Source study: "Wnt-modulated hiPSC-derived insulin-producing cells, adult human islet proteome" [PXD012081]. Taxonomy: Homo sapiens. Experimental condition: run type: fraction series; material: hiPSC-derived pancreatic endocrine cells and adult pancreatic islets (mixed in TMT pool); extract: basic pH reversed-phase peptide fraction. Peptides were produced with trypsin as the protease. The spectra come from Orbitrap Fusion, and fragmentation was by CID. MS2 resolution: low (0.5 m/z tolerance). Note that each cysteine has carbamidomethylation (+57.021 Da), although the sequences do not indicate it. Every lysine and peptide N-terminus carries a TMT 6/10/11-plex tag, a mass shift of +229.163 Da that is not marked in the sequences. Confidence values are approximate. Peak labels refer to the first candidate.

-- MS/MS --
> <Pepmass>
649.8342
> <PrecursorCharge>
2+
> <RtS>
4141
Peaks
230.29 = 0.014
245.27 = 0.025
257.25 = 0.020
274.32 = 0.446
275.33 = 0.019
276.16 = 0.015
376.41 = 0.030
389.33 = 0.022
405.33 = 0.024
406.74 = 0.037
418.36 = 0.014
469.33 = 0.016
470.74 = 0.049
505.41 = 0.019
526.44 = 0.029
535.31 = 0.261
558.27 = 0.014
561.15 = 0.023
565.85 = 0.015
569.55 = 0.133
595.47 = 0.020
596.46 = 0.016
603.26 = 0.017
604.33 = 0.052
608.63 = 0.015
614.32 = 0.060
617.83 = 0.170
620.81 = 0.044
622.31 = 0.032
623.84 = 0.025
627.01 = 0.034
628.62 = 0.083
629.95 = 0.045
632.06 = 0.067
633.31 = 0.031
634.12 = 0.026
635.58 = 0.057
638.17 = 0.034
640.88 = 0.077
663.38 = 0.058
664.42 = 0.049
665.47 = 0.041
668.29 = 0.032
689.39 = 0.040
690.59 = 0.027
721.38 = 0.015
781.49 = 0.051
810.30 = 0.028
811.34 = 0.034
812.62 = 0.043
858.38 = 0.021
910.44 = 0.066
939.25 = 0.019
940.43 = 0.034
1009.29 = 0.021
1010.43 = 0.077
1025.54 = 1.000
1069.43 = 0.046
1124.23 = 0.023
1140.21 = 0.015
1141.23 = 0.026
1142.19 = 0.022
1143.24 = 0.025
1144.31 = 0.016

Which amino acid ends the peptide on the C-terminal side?
Arginine (R)

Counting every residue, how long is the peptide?
9 residues long.

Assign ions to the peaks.
mz,ion
274.32,y2
389.33,y3
668.29,b4
781.49,b5
910.44,b6
1025.54,b7
257.25,y2-NH3
614.32,y5-NH3

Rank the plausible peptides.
{"GMSYLEDVR": "99%"}

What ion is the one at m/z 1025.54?
It is b7 at m/z 1025.54: the first 7 residues (GMSYLED), charge 1+.

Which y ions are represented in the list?
y2 and y3.

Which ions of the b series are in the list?
b4, b5, b6 and b7.

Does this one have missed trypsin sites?
No site was missed.